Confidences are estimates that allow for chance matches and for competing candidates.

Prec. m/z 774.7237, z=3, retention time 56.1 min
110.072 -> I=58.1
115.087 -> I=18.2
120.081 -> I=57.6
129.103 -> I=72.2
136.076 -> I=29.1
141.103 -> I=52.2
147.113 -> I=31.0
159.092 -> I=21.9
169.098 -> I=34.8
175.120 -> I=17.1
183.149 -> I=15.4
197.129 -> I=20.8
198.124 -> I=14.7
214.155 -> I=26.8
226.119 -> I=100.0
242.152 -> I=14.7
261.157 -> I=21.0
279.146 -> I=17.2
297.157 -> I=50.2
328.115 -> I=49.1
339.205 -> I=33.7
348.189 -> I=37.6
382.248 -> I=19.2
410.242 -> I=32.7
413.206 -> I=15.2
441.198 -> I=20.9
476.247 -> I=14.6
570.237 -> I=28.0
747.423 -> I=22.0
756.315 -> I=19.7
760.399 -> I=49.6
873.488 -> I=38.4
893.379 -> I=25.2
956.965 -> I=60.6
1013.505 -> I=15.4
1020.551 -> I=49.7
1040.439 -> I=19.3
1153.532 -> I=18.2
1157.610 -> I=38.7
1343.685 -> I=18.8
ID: APQLPDDIEWHFIGNLQSNK
P(correct): 99%
Modifications: none | Monoisotopic mass: 2321.1440 Da | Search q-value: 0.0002 | Measured neutral mass: 2321.149 Da
Peaks accounted for:
110.072 -> I=58.1 "imm(H)"
115.087 -> I=18.2 "unknown"
120.081 -> I=57.6 "imm(F)"
129.103 -> I=72.2 "y1-H2O"
136.076 -> I=29.1 "unknown"
141.103 -> I=52.2 "a2"
147.113 -> I=31.0 "y1"
159.092 -> I=21.9 "imm(W)"
169.098 -> I=34.8 "b2"
175.120 -> I=17.1 "unknown"
183.149 -> I=15.4 "unknown"
197.129 -> I=20.8 "unknown"
198.124 -> I=14.7 "internal PQ-CO"
214.155 -> I=26.8 "internal QL-CO"
226.119 -> I=100.0 "internal PQ"
242.152 -> I=14.7 "internal QL"
261.157 -> I=21.0 "y2"
279.146 -> I=17.2 "b3-H2O"
297.157 -> I=50.2 "b3"
328.115 -> I=49.1 "internal PDD"
339.205 -> I=33.7 "internal PQL"
348.189 -> I=37.6 "y3"
382.248 -> I=19.2 "a4"
410.242 -> I=32.7 "b4"
413.206 -> I=15.2 "unknown"
441.198 -> I=20.9 "internal LPDD"
476.247 -> I=14.6 "y4"
570.237 -> I=28.0 "unknown"
747.423 -> I=22.0 "unknown"
756.315 -> I=19.7 "unknown"
760.399 -> I=49.6 "y7"
873.488 -> I=38.4 "y8"
893.379 -> I=25.2 "unknown"
956.965 -> I=60.6 "y16²⁺"
1013.505 -> I=15.4 "y17²⁺"
1020.551 -> I=49.7 "y9"
1040.439 -> I=19.3 "unknown"
1153.532 -> I=18.2 "unknown"
1157.610 -> I=38.7 "y10"
1343.685 -> I=18.8 "y11"

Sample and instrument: The peptides result from digestion with trypsin. Which fragmentation method? HCD.